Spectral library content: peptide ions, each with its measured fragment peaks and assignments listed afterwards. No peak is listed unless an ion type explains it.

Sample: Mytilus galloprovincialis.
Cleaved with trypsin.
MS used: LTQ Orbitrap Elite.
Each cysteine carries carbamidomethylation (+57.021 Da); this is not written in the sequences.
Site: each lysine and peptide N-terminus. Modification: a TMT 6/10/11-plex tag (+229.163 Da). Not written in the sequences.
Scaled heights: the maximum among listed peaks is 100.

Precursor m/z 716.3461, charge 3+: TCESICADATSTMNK
707.3235;100% "b4"
820.4072;58% "b5"
230.1701;49% "cleaved tag"
490.3180;47% "y2"
620.2906;40% "b3"
792.4119;36% "y5-NH3"
689.3119;31% "b4-H2O"
621.3593;29% "y3"
347.1020;27% "CAD internal"
1166.5022;26% "b8"
133.0428;25% "immonium C(cam)"
376.2755;25% "y1"
809.4390;24% "y5"
679.3290;20% "a4"
722.4068;19% "y4"
980.4374;16% "b6"
491.2485;15% "b2"
592.2961;12% "a3"
910.4856;11% "y6"
952.4407;10% "a6"
232.0752;10% "CA internal"
204.0799;9% "CA-CO internal"
331.2175;9% "b1"
802.3967;9% "b5-H2O"
171.0766;7% "TS-H2O internal"
473.2914;6% "y2-NH3"
187.0713;5% "AD internal"
1051.4781;5% "b7"
159.0762;4% "AD-CO internal"
1237.5405;4% "b9"
102.0546;3% "immonium E"
173.0921;3% "AT internal"
270.1080;3% "DAT-H2O internal"
463.2532;3% "a2"
161.0919;2% "TS-CO internal"
303.2225;2% "a1"
104.0526;2% "immonium M"
791.4301;2% "y5-H2O"
189.0869;2% "TS internal"
274.1215;2% "IC internal"
288.1180;2% "DAT internal"
981.5240;2% "y7"
Reliability: 99%